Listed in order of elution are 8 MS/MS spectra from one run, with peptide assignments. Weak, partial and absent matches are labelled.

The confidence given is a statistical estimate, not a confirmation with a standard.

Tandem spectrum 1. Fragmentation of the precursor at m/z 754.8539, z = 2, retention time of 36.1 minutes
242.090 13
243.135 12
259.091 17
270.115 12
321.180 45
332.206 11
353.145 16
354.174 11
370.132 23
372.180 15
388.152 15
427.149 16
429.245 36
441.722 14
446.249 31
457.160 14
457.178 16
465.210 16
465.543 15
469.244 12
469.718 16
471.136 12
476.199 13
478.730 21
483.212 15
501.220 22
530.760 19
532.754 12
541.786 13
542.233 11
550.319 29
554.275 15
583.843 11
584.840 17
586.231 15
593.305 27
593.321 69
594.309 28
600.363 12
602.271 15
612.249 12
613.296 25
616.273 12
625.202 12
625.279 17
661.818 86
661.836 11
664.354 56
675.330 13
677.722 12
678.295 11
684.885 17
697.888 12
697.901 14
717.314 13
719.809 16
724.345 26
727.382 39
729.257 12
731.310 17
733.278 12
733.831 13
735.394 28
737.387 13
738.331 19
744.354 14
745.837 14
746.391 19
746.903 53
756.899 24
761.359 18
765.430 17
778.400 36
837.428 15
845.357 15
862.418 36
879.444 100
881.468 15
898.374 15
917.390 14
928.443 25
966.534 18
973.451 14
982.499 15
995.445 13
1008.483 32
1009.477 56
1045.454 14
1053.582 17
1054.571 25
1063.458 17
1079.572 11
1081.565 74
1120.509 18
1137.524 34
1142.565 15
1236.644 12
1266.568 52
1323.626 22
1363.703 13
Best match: ELEEETNAFNRR(+0.98) - 55% / ELEEETNAFNR(+0.98)R - 35%
Labelled peaks for the leading candidate: 243.14 b2; 332.21 y2; 372.18 b3; 446.25 y3; 483.21 b4-H2O; 501.22 b4; 593.32 y4; 612.25 b5-H2O; 625.28 y10-NH3^2; 664.35 y5; 731.31 b6; 745.84 p-H2O^2; 761.36 y6-NH3; 778.40 y6; 845.36 b7; 862.42 y7-NH3; 879.44 y7; 898.37 b8-H2O; 1008.48 y8; 1045.45 b9-H2O; 1063.46 b9; 1120.51 y9-NH3; 1137.52 y9; 1266.57 y10

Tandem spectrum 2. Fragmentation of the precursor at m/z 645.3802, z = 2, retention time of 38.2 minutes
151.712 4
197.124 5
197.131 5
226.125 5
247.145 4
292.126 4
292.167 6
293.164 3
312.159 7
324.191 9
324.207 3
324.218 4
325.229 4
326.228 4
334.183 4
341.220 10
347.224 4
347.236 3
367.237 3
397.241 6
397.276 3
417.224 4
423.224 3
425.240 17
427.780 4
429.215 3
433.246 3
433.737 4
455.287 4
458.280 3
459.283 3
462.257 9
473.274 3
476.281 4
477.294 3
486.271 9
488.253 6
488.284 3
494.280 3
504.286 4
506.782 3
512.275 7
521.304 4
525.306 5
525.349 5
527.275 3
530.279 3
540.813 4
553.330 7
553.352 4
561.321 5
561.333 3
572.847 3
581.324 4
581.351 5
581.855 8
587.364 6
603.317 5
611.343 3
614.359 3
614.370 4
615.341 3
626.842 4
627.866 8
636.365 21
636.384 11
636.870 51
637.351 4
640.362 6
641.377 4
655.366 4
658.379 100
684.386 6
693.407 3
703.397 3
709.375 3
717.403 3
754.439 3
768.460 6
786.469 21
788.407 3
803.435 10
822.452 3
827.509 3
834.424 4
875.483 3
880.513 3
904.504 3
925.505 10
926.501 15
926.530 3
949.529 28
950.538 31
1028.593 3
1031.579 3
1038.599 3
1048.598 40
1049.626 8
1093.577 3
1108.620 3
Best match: QIVYKPVDLSK - 99%
Theoretical neutral mass: 1288.7391 Da
Residues whose order the peaks leave open: L9-K11
Labelled peaks: 292.17 int(YK); 324.19 b3-NH3; 341.22 b3; 347.22 y3; 425.24 int(PVDL); 462.26 y4; 486.27 b4-H2O; 488.28 int(VYKP); 504.29 b4; 561.32 y5; 581.35 y10^2; 614.37 b5-H2O; 615.34 b5-NH3; 636.37 p-H2O^2; 636.87 p-NH3^2; 640.36 y6-H2O; 658.38 y6; 768.46 y7-H2O; 786.47 y7; 925.51 b8-H2O; 926.50 b8-NH3; 949.53 y8; 950.54 y8 iso1; 1031.58 y9-NH3; 1038.60 b9-H2O; 1048.60 y9

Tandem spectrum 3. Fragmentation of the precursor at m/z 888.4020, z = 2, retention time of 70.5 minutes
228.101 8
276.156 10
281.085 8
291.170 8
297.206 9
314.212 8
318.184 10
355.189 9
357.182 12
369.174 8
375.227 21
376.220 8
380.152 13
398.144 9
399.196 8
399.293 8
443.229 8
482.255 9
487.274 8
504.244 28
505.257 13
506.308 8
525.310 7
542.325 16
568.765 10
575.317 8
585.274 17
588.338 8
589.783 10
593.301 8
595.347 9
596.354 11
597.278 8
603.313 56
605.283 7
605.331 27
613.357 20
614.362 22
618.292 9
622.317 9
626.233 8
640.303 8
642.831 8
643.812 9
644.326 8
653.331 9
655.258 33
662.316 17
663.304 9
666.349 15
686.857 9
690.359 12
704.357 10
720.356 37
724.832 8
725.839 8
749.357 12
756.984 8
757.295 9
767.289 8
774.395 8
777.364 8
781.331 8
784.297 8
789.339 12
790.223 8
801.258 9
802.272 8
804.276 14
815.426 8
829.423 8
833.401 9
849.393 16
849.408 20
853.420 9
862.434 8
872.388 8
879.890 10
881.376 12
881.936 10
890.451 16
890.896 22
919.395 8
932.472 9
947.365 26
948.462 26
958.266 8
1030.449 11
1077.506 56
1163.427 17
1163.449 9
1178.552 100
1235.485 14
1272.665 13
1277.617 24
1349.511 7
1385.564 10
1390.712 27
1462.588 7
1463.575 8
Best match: VTLLDASEYEC(+47.98)EVEK - 40% / none of these - 60%
Labelled peaks: 276.16 y2; 314.21 b3; 375.23 y3; 542.33 b5; 595.35 b6-H2O; 613.36 b6; 655.26 y5; 767.29 y6-NH3; 784.30 y6; 829.42 b8; 879.89 p-NH3^2; 947.37 y7; 1163.45 y9; 1349.51 y11; 1462.59 y12

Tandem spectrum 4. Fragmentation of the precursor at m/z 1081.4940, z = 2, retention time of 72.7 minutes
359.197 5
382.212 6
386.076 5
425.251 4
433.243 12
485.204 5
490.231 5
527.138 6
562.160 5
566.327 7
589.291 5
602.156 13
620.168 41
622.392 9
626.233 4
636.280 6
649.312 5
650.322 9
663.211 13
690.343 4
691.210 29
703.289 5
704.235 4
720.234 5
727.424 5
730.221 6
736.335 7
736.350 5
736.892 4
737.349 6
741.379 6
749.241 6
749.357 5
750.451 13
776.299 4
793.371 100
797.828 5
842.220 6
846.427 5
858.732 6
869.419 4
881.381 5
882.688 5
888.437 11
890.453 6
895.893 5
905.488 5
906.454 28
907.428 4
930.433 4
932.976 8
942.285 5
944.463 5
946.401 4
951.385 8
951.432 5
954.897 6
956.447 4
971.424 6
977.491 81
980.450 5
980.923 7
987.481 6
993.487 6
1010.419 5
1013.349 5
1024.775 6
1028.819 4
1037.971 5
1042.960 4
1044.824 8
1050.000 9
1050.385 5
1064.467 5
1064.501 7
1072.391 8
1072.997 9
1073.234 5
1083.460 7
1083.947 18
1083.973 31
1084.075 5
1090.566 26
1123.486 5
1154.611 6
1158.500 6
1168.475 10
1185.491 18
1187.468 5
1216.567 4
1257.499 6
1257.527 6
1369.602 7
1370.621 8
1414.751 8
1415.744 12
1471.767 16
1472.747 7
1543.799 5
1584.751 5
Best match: SFC(+47.98)SM(+15.99)AGPNLIAIGSSESAQK - 85% / none of these - 15%
Theoretical neutral mass: 2160.9667 Da
Residues whose order the peaks leave open: F2-M5, P8-L10, S16-E17, S18-K21
Labelled peaks: 433.24 y4; 602.16 b5-H2O; 620.17 b5; 622.39 int(PNLIAI); 649.31 y6; 663.21 a6; 691.21 b6; 730.22 b7-H2O; 736.35 y7; 793.37 y8; 888.44 y9-H2O; 906.45 y9; 942.29 b9-NH3; 977.49 y10; 1037.97 y20^2; 1072.39 b10; 1073.00 p-NH3^2; 1090.57 y11; 1168.48 b11-NH3; 1185.49 b11; 1369.60 b13; 1414.75 y14; 1415.74 y14 iso1; 1471.77 y15

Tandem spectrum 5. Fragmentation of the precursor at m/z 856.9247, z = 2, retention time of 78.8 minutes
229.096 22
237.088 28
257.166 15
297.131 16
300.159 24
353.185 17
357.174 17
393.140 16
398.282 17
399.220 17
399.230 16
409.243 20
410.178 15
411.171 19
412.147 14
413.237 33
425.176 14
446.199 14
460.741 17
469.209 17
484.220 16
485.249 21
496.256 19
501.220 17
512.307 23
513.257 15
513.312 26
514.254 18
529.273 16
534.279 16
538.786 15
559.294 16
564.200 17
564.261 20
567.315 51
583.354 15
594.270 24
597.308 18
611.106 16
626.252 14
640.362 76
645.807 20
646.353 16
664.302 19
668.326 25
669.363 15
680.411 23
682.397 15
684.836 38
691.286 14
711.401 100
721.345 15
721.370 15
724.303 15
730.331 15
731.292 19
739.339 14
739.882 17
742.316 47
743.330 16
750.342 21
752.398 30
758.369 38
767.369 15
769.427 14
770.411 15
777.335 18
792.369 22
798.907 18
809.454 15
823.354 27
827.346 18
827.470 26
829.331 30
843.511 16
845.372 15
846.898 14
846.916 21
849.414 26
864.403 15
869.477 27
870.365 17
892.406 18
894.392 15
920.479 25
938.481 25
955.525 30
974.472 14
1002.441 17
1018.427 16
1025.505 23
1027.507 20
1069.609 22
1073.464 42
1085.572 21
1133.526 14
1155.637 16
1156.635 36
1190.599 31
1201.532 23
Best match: VVAELQAGTC(+71.04)FINNY - 60% / none of these - 40%
Labelled peaks: 393.14 y3-NH3; 399.22 b4; 512.31 b5; 640.36 b6; 711.40 b7; 827.35 y6-NH3; 869.48 b9; 1002.44 y8; 1025.51 b10-H2O; 1073.46 y9; 1190.60 b11; 1201.53 y10

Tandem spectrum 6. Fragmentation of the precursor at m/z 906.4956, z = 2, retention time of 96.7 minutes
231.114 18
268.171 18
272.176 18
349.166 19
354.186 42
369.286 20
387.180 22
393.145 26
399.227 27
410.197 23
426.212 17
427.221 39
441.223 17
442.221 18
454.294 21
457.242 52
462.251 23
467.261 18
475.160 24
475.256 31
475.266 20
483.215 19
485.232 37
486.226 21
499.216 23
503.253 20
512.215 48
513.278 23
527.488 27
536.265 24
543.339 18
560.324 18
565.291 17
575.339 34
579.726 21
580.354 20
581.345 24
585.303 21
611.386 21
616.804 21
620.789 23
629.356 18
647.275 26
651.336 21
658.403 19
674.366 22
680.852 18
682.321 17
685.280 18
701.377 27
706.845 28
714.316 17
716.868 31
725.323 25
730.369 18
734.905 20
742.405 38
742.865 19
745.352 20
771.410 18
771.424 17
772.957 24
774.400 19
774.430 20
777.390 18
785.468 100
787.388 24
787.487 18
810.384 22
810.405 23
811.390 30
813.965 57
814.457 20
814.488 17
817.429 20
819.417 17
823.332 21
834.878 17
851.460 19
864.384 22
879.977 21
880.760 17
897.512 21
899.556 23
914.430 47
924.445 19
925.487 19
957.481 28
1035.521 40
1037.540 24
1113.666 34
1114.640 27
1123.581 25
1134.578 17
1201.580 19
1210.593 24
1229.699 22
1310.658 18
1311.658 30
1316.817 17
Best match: ADVLWNSQIPLLIC(+71.04)R - 60% / none of these - 40%
Labelled peaks: 349.17 y2; 399.23 b4; 462.25 y3; 575.34 y4; 585.30 b5; 682.32 b6-NH3; 785.47 y6; 914.43 b8; 1113.67 y9

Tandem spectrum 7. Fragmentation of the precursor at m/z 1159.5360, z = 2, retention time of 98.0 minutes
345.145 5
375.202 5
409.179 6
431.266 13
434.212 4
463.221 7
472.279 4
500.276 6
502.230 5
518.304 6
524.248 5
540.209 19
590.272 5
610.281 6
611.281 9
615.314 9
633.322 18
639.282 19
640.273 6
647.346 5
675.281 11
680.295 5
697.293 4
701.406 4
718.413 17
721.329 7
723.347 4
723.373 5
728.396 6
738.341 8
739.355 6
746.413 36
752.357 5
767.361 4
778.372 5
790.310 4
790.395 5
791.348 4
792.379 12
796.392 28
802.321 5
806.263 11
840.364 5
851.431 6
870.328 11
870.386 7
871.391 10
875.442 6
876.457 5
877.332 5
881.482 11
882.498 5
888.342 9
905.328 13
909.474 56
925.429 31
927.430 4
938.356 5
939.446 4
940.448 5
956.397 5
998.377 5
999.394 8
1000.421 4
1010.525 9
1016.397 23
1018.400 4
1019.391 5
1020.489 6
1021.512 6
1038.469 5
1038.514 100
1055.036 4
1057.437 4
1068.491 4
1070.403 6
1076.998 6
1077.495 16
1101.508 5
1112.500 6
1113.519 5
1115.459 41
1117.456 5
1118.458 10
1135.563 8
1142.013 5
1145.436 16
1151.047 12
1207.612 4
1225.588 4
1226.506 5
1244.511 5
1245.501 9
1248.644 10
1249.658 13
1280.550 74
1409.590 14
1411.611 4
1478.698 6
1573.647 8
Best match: FVAISDLYEPIDDGC(+71.04)ESQVF - 90%
Theoretical neutral mass: 2317.0460 Da
Residues whose order the peaks leave open: F1-I4, G14-F20
Labelled peaks: 375.20 y3-H2O; 431.27 b4; 463.22 y4-NH3; 518.30 b5; 615.31 b6-H2O; 633.32 b6; 718.41 a7; 728.40 b7-H2O; 746.41 b7; 840.36 y7; 881.48 a8; 909.47 b8; 938.36 y8-NH3; 1010.53 a9; 1020.49 b9-H2O; 1038.51 b9; 1070.40 y9; 1135.56 b10; 1248.64 b11; 1280.55 y11; 1409.59 y12; 1478.70 b13

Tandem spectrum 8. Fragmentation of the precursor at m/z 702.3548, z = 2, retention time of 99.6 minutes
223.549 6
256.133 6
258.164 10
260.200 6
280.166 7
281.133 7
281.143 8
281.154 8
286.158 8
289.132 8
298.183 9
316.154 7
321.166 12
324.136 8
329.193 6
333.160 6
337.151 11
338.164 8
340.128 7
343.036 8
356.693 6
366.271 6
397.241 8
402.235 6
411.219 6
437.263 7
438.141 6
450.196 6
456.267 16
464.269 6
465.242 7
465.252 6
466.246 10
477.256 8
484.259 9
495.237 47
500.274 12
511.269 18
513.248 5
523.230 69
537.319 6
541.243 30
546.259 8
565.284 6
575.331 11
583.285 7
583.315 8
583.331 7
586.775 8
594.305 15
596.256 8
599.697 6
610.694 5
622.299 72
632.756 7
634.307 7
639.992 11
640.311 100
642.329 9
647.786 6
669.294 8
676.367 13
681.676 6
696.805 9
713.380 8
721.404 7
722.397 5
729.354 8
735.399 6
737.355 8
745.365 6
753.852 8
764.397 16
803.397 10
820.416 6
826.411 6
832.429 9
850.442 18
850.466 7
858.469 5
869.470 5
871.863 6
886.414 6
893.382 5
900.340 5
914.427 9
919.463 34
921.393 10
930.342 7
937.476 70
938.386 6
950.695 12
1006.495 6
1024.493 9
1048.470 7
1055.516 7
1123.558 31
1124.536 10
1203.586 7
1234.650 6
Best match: EPQWVPISWVY - 99%
Theoretical neutral mass: 1402.6921 Da
Residues whose order the peaks leave open: E1-W4, V10-Y11
Labelled peaks: 281.15 y2; 337.15 b3-H2O; 397.24 int(VPIS); 484.26 int(PISW); 511.27 int(PQWV); 513.25 a4; 523.23 b4-H2O; 541.24 b4; 622.30 b5-H2O; 640.31 b5; 721.40 int(PQWVPI); 737.36 b6; 764.40 y6; 832.43 b7-H2O; 850.44 b7; 919.46 b8-H2O; 937.48 b8; 1123.56 b9

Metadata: The biological source of the sample is Homo sapiens. Sample details: material: cerebral cortex; clinical group: Alzheimer disease; extract: sarkosyl-insoluble fraction. The peptides come from proteins digested with trypsin. Acquisition was done on timsTOF Pro.